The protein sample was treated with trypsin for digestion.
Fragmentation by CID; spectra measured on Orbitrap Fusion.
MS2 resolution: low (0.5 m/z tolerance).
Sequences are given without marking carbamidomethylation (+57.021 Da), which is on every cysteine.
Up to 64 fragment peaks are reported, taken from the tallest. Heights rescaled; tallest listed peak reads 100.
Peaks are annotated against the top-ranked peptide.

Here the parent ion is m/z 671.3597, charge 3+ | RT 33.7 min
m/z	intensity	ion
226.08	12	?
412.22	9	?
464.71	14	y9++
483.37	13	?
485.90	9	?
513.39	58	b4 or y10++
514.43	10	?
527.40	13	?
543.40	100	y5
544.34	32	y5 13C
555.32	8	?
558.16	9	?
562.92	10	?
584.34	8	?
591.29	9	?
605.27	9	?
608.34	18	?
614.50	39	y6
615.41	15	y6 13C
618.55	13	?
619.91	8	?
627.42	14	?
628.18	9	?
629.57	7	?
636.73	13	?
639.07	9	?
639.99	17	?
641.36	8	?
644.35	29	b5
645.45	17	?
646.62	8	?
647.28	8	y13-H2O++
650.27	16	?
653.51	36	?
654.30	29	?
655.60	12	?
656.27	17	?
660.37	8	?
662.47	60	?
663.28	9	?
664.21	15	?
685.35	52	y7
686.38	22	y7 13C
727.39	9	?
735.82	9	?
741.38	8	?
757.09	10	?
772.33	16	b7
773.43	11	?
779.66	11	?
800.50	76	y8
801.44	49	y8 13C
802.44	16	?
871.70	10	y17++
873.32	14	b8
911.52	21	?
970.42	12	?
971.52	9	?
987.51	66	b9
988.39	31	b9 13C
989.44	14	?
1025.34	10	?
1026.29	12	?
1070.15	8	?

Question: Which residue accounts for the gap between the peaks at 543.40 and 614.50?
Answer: The residue matching the gap of 71.10 is alanine (A), residue mass 71.04.

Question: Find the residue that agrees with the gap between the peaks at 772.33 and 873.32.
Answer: Gap: 100.99 | Match: threonine (T) | Residue mass: 101.05

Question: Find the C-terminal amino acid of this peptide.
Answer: R, that is, arginine.

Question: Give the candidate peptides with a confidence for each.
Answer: NRELMGATNPKDAAPGTIR
Chance of being right: 0.99

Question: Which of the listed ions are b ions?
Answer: b5, b7, b8 and b9.